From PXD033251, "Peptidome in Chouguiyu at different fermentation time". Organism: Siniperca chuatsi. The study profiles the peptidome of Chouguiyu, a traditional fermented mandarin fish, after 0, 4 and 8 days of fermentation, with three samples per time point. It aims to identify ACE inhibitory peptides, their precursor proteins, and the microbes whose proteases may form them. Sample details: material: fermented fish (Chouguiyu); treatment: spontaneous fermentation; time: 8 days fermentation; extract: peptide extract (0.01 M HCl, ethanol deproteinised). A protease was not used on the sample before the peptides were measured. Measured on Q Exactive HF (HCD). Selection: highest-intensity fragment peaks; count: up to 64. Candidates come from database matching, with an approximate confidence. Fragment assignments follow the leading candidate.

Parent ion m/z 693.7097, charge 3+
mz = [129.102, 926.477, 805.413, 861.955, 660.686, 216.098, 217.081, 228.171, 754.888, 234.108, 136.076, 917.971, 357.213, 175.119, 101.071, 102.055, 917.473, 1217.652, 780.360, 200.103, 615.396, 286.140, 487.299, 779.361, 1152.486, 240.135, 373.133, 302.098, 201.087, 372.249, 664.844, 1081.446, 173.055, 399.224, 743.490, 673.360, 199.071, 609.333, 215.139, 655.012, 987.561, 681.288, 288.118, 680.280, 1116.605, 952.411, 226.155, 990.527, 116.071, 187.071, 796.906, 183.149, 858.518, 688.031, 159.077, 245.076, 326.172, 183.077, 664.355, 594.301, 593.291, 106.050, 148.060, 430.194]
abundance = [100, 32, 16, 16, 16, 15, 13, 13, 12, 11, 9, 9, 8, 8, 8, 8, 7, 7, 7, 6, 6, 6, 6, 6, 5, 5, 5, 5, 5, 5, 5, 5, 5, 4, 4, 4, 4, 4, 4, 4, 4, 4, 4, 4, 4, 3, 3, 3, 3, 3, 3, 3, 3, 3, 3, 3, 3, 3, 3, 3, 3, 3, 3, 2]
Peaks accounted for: 101.07 -> imm Q, 102.06 -> imm E, 136.08 -> imm Y, 175.12 -> y1, 228.17 -> b2, 357.21 -> b3, 372.25 -> y6 2+, 487.30 -> y4, 609.33 -> y10 2+, 615.40 -> y5, 660.69 -> y16 3+, 664.36 -> y11-H2O 2+, 664.84 -> y11-NH3 2+, 673.36 -> y11 2+, 688.03 -> p-NH3 3+, 743.49 -> y6, 754.89 -> y12 2+, 805.41 -> y13 2+, 858.52 -> y7, 861.96 -> y14 2+, 917.47 -> y15-H2O 2+, 917.97 -> y15-NH3 2+, 926.48 -> y15 2+, 987.56 -> y8, 990.53 -> y16 2+, 1116.61 -> y9, 1217.65 -> y10
Putative IDs:
1. VKELTYQTEEDKKNVVR: 99%
Mods: none | Chemical formula: C90H151N25O31 | Theoretical neutral mass: 2078.1008 Da | Precursor error: +3.1 ppm | Bond coverage: 14 of 16 | Neutral mass: 2078.107 Da | Order taken from the database: N14-V16